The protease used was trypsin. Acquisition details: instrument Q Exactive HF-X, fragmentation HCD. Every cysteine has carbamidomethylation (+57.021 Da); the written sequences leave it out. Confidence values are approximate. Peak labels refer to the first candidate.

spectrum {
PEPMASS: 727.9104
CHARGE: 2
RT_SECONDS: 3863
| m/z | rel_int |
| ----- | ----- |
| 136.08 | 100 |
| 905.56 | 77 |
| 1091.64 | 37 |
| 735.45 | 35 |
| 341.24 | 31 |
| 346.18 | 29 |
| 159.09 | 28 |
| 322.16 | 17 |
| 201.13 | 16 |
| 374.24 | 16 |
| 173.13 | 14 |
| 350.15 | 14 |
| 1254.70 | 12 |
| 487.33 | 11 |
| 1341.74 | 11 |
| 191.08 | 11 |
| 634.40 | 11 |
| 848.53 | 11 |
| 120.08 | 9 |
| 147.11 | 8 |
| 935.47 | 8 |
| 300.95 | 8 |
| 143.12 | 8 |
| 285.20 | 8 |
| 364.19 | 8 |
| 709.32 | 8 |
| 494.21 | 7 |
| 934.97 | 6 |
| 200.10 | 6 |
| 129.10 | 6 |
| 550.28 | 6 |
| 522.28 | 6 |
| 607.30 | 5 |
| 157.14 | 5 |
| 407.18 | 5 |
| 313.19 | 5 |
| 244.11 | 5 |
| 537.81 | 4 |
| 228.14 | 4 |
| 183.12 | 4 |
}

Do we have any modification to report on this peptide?
None.

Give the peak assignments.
{"imm. F": 120.08, "imm. Y": 136.08, "a2": 173.13, "b2-H2O": 183.12, "b2": 201.13, "b3-H2O": 346.18, "b3": 364.19, "y4": 487.33, "y9-NH3²⁺": 537.81, "y5": 634.40, "y6": 735.45, "y7": 848.53, "y9": 1091.64, "y10": 1254.70}

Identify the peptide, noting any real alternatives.
SIYENITFALKR 0.90